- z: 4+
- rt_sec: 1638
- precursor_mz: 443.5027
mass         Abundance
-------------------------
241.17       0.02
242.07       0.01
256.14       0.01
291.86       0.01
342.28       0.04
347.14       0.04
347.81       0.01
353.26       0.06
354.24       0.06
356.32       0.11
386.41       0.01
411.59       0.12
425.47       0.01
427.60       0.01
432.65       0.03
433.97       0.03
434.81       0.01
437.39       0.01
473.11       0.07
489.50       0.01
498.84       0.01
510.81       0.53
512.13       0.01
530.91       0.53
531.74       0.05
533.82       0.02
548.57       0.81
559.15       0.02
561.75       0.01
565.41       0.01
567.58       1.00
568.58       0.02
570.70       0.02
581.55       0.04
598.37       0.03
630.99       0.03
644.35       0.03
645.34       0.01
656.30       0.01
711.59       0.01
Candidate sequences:
- AGLIRVTPEELRAM[+15.9949]AK [high, 99%]
Modifications: oxidation on M14
Calculated mass: 1769.9822 Da
Explained intensity: 80%
Backbone bonds with an ion: 6 of 15
Protein match: Protein YukE (yukE, C0SP85)
Residues: 2-17
Species: Bacillus subtilis
Order not fixed by the main ion series: I4-R5, V6-T7, P8-E10, L11-K16
Peak labels:
- 567.58: y15 3+
- 548.57: y14 3+
- 530.91: y9 2+
- 510.81: y13 3+
- 356.32: b7 2+
- 353.26: y6 2+
- 347.14: y3-H2O
- 630.99: y11 2+

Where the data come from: Origin (species): Bacillus subtilis subsp. subtilis str. 168. Sample details: strain: 168 trp+; material: cells (intracellular proteins); extract: Lys-C digest; method: LTQ Orbitrap Elite, CID. Fragmentation technique: CID. MS2 resolution: low (0.5 m/z tolerance).